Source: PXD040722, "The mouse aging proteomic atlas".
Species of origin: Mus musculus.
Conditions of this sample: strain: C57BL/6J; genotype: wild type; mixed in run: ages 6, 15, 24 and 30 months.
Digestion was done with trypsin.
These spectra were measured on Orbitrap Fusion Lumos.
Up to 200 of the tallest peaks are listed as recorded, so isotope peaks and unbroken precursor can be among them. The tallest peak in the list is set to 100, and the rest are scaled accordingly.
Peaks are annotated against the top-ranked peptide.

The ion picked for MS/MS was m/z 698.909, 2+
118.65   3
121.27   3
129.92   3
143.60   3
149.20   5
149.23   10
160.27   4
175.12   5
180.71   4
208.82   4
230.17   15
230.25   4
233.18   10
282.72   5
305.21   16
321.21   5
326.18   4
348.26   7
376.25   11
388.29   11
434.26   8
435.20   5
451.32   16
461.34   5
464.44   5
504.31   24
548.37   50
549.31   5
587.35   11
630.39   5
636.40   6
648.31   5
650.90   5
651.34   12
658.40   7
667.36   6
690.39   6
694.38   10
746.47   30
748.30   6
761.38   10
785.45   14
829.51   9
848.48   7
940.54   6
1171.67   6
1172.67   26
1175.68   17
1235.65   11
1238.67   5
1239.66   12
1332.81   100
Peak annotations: 451.32: y_1 +K(+304.21), 548.37: y_2 +P, 746.47: y_4 +PT, 376.25: b_1 +(+304.21)-A, 504.31: b_2 +Q, 651.34: b_3 +M(+15.99), 829.51: y_5-CH4SO, 587.35: b_3-CH4SO, 785.45: b_5-CH4SO, 348.26: a_1, 305.21: intact tag
Best hit: (+304.21)-AQM(+15.99)PTPK(+304.21) (0.98)
Chemical formula: C49[13C]14H107N11[15N]4O17S; Monoisotopic mass: 1395.8041 Da; Cleavages seen: 5 of 6; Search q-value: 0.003; Protein: DENN domain-containing protein 4B (Dennd4b, Q3U1Y4); Residues: 1479-1485; Species: Mus musculus; Observed mass: 1395.803 Da